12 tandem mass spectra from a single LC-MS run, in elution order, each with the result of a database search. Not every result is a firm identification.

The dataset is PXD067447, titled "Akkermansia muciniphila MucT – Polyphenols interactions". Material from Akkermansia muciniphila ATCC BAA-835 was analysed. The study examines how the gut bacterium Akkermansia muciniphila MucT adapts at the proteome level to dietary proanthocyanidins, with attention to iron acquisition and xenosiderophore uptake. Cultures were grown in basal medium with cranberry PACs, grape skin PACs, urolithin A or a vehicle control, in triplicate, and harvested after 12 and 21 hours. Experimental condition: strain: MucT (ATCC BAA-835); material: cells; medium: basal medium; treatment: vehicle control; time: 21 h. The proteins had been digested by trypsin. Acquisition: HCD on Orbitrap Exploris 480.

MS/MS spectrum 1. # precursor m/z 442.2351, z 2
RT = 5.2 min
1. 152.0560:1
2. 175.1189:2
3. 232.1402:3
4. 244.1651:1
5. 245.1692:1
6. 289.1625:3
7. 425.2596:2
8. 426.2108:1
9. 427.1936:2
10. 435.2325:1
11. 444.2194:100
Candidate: unidentified

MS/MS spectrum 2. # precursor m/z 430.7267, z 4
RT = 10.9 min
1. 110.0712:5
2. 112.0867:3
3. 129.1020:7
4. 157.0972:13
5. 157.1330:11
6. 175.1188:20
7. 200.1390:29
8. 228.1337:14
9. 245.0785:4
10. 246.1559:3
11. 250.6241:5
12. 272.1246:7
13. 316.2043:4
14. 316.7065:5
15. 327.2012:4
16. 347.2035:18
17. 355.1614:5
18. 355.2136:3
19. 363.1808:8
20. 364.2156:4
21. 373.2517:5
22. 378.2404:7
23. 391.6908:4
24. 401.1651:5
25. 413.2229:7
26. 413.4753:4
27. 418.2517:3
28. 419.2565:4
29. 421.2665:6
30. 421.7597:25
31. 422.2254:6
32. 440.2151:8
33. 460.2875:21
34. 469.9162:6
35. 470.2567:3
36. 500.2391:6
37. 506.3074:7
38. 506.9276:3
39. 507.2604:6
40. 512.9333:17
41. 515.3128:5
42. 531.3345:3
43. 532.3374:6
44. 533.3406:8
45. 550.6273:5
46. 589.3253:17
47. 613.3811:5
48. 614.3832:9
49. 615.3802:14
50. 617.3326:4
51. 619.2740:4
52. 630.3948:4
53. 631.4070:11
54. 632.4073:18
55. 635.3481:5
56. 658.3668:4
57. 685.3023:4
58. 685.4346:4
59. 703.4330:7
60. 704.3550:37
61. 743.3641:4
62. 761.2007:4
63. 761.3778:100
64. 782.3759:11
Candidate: unassigned

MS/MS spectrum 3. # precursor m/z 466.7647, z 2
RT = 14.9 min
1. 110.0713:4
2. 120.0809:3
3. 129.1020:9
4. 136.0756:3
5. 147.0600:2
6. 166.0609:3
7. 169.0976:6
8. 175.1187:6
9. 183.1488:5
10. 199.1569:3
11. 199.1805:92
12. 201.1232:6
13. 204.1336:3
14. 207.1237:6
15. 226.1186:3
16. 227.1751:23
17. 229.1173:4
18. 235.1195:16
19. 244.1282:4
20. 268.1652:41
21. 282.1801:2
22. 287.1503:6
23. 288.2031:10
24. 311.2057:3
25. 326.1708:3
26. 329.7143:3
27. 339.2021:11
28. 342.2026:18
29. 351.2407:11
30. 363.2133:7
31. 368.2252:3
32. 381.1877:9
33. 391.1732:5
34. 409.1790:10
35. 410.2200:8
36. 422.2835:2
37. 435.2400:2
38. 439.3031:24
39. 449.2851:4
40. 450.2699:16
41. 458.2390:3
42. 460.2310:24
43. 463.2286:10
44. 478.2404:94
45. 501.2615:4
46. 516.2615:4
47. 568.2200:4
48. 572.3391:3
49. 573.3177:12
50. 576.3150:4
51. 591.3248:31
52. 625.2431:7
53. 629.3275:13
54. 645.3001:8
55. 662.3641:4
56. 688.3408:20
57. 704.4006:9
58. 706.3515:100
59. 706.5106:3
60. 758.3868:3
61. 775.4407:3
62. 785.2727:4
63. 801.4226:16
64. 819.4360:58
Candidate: no reliable match

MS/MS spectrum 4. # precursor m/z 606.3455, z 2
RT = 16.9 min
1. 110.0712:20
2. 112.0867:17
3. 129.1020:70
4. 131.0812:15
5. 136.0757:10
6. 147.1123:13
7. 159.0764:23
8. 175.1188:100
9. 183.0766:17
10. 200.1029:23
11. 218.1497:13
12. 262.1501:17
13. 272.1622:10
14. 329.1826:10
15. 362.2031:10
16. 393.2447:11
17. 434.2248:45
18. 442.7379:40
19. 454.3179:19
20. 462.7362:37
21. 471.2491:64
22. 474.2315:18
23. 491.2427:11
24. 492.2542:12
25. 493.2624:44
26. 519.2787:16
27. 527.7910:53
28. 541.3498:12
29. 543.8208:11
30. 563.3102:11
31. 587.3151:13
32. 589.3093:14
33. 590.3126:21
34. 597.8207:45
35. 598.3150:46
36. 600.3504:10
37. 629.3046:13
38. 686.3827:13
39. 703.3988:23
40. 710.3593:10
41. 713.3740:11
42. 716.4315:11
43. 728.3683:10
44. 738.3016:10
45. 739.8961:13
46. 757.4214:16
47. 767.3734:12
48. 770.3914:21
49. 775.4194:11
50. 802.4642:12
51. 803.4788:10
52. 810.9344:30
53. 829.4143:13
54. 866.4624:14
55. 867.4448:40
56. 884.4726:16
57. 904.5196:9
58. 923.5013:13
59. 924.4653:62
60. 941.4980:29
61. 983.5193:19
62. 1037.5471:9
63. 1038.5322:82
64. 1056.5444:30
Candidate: not identified
Seems to contain ions of: RVVVSKDETVIVEGSAK (3+), giving 147.1123 y1, 218.1497 y2, 362.2031 y4, 491.2427 y5, 541.3498 b5, 590.3126 y6, 703.3988 y7, 802.4642 y8

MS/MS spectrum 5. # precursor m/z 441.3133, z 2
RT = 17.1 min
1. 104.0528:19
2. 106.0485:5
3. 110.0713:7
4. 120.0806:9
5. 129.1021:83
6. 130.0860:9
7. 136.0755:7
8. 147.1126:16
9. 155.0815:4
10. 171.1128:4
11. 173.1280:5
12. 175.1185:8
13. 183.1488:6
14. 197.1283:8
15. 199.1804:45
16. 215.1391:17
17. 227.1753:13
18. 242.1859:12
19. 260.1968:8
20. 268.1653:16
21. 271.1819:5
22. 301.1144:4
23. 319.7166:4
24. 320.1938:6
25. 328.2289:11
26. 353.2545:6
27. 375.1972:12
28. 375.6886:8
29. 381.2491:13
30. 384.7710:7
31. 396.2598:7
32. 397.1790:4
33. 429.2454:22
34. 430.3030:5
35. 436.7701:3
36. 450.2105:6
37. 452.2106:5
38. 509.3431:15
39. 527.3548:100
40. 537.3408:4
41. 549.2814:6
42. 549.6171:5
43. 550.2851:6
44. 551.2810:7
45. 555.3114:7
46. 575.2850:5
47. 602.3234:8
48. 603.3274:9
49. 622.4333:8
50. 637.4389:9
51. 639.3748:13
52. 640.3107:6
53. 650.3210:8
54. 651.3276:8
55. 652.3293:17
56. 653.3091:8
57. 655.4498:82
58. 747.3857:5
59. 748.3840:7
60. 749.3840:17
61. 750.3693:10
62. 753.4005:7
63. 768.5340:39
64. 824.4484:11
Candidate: ILKPGILK (prob. 98%)
Modified residues: none
Peak annotations: 527.3548 y5, 129.1021 y1-H2O, 655.4498 y6, 199.1804 a2, 768.5340 y7, 147.1126 y1, 268.1653 internal PGI, 509.3431 b5, 381.2491 internal PGIL, 227.1753 b2, 242.1859 y2-H2O, 328.2289 y6++, 130.0860 y1-NH3, 622.4333 b6, 260.1968 y2, 396.2598 internal LKPG, 384.7710 y7++, 430.3030 y4, 319.7166 y6-NH3++, 155.0815 internal PG, 171.1128 internal GI

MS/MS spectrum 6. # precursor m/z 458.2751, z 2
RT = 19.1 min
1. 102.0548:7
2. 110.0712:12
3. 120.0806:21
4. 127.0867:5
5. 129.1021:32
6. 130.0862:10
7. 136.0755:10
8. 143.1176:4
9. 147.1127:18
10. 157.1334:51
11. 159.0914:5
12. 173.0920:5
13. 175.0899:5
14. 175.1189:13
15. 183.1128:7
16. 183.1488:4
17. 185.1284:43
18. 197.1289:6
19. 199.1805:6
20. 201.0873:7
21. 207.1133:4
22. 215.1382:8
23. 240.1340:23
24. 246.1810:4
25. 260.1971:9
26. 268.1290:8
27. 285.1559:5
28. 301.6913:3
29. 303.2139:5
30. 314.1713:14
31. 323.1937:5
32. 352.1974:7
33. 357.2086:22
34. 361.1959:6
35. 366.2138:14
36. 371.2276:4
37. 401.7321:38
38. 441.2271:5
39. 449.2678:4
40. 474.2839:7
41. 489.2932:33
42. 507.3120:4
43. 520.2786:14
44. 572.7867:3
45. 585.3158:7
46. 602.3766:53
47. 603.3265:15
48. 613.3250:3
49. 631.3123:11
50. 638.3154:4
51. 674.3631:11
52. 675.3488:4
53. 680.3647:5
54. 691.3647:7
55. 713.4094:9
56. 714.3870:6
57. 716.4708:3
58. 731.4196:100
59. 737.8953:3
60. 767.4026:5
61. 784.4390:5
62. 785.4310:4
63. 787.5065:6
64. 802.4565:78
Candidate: LAELWRK (prob. 95%)
Modified residues: none
Peak annotations: 731.4196 y5, 802.4565 y6, 602.3766 y4, 157.1334 a2, 185.1284 b2, 401.7321 y6++, 489.2932 y3, 129.1021 y1-H2O, 357.2086 y5-H2O++, 147.1127 y1, 366.2138 y5++, 314.1713 b3, 130.0862 y1-NH3, 713.4094 y5-H2O, 102.0548 E immonium, 585.3158 internal ELWR, 201.0873 internal AE, 714.3870 y5-NH3, 173.0920 internal AE-CO, 159.0914 W immonium, 303.2139 y2, 784.4390 y6-H2O, 449.2678 parent-H2O++, 785.4310 y6-NH3, 301.6913 y4++

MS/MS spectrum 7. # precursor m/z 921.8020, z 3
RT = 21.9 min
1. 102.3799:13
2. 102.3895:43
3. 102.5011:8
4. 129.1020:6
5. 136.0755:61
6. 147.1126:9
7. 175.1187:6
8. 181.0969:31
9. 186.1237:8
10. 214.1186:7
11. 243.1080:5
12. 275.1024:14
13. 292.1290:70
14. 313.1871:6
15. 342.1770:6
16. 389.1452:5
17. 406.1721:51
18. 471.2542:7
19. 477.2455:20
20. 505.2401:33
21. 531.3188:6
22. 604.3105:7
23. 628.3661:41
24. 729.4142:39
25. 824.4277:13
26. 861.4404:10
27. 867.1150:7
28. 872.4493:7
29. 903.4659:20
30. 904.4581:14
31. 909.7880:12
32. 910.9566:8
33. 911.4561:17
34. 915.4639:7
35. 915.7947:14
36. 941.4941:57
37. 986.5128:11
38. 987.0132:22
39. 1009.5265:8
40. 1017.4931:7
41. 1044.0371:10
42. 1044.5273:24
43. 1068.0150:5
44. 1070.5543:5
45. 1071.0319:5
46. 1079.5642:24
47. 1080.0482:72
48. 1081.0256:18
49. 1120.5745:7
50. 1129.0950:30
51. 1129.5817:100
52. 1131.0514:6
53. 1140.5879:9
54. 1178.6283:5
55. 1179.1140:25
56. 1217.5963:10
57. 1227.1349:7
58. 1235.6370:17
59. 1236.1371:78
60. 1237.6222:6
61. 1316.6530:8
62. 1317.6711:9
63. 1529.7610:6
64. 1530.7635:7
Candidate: YQNVVADTK[Acetyl]MRDSIAKPDASPSSIK (prob. 80%); YQNVVADTKMRDSIAK[Acetyl]PDASPSSIK (prob. 5%)
Peak annotations for the leading candidate: 292.1290 b2, 136.0755 Y immonium, 406.1721 b3, 505.2401 b4, 477.2455 a4, 275.1024 b2-NH3, 915.7947 parent-H2O+++, 147.1126 y1, 604.3105 b5, 129.1020 y1-H2O, 313.1871 internal NVV, 342.1770 internal QNV, 531.3188 y5, 389.1452 b3-NH3

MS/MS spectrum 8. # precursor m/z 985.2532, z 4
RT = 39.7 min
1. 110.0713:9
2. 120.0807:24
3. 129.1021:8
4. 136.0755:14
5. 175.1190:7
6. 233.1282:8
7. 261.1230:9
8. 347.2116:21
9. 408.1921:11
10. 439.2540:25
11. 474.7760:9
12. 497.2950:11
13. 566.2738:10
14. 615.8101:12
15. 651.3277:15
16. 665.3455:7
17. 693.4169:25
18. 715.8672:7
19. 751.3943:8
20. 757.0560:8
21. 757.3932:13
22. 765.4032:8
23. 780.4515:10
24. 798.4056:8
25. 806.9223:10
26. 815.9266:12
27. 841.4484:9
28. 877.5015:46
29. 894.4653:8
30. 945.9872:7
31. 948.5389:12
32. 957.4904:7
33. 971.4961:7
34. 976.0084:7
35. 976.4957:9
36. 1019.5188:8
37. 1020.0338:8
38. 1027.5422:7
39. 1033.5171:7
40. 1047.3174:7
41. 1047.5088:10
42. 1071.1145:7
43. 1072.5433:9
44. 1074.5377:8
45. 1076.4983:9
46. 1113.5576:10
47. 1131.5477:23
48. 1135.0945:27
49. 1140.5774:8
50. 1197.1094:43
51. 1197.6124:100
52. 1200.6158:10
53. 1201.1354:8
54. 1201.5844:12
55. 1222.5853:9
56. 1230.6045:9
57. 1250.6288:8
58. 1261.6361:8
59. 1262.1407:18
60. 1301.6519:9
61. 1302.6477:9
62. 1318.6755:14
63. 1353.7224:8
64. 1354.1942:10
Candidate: not identified

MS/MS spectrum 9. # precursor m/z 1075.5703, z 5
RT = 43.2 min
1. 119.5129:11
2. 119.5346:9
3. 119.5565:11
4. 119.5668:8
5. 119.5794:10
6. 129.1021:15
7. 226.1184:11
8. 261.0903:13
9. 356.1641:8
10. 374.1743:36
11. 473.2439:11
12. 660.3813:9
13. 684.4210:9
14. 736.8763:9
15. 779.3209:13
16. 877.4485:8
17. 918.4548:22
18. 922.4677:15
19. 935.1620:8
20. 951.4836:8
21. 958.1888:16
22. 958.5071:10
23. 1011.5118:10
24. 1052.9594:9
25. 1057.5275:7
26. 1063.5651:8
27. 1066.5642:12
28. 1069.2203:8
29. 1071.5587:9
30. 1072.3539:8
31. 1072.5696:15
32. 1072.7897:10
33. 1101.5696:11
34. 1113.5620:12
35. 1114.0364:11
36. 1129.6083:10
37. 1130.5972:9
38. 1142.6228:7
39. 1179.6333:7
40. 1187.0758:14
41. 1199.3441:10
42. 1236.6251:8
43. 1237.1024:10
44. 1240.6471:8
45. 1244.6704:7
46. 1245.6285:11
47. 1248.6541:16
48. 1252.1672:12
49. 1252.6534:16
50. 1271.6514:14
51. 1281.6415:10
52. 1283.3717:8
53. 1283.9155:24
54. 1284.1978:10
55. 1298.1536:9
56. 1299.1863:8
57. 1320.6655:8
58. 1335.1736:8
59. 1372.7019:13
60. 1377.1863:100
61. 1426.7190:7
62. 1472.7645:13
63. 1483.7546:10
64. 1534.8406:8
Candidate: none found

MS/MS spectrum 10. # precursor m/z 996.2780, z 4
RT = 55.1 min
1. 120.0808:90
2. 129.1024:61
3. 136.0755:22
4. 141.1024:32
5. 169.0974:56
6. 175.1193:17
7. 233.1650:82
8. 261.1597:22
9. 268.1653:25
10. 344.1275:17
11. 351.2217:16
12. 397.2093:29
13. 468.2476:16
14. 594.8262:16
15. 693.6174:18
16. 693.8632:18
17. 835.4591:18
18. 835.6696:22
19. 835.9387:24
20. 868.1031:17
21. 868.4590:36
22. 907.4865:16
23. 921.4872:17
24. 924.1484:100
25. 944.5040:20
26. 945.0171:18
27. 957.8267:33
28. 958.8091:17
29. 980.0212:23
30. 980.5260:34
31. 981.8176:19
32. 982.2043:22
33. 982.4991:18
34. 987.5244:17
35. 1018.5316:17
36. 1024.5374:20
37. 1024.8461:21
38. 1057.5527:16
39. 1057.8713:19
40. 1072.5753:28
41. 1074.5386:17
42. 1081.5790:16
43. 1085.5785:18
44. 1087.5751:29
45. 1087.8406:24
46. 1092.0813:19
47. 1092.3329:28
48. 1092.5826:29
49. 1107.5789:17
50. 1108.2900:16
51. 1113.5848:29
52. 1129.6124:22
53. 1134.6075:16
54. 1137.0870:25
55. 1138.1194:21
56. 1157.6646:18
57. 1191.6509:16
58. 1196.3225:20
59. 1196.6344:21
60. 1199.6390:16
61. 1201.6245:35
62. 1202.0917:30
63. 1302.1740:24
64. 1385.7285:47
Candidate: not identified

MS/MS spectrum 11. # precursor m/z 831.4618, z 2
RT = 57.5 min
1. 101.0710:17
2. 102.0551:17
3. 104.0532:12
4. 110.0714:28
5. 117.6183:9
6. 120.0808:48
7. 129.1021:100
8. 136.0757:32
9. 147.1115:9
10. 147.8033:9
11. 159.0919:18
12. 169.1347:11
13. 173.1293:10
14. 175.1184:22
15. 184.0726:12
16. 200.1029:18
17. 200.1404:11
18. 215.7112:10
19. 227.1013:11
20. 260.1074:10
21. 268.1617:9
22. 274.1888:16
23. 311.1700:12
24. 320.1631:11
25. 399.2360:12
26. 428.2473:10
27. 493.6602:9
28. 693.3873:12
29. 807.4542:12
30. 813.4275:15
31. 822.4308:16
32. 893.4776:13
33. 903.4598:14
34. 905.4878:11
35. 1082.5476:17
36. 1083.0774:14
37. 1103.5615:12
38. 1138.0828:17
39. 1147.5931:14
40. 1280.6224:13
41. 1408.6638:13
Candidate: no peptide assigned

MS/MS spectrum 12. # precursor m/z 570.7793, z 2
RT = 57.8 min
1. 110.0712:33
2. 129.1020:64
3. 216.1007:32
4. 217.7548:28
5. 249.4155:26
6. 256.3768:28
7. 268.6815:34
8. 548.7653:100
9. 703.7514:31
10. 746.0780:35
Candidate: unidentified